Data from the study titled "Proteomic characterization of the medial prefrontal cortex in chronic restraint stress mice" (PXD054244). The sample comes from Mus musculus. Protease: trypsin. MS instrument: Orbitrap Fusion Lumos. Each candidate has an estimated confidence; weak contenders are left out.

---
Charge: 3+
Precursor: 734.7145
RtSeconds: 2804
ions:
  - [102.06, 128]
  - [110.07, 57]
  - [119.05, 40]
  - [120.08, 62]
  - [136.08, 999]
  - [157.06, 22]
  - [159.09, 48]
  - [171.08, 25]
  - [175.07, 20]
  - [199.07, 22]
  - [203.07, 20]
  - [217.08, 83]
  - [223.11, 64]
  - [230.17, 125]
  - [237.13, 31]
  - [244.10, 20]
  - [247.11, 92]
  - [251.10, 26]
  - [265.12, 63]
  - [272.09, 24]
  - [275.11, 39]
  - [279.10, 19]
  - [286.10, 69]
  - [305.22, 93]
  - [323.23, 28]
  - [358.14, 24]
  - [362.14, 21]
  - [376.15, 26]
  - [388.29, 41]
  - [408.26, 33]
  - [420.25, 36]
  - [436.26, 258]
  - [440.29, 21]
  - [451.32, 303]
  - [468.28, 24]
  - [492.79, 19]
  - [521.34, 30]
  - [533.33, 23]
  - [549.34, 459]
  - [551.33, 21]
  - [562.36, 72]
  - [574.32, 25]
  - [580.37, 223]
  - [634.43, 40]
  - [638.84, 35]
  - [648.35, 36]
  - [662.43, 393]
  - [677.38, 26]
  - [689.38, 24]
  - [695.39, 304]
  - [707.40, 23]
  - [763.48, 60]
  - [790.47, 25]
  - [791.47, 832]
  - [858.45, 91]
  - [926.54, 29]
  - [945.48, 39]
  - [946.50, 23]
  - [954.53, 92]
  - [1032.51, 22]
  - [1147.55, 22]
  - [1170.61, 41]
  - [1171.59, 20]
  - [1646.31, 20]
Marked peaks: 451.32 is y1+ +K(tmtpro), 580.37 is y2+ +E, 695.39 is y3+ +D, 858.45 is y4+ +Y, 945.48 is y5+ +S, 1032.51 is y6+ +S, 1147.55 is y7+ +D, 436.26 is b1+ +(tmtpro)-M, 549.34 is b2+ +L, 662.43 is b3+ +L, 791.47 is b4+ +E, 954.53 is b5+ +Y, 1170.61 is b7+ +TD, 562.36 is y2-H2O+, 677.38 is y3-H2O+, 408.26 is a1+, 521.34 is a2+, 634.43 is a3+, 763.48 is a4+, 926.54 is a5+, 157.06 is SS-H2O internal, 175.07 is SS internal, 203.07 is DS internal, 217.08 is TD internal, 223.11 is SY-CO internal, 237.13 is YT-CO internal, 247.11 is YT-H2O internal, 251.10 is SY internal, 265.12 is YT internal, 279.10 is YD internal, 102.06 is immonium E, 136.08 is immonium Y, 305.22 is cleaved tag
Call: (tmtpro)-MLLEYTDSSYDEK(tmtpro)
Chance of being right: 0.99
PTMs: a TMTpro tag on the N-terminus and a TMTpro tag on K13
Formula: C85[13C]14H154N16[15N]4O33S
Precursor mass error: +7.2 ppm
Intensity explained: 83%
Bond coverage: 12 of 12
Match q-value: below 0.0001
Protein: Glutathione S-transferase Mu 1 (Gstm1, P10649)
Protein positions: 19-31
Organism: Mus musculus
Residues the ladder does not order: none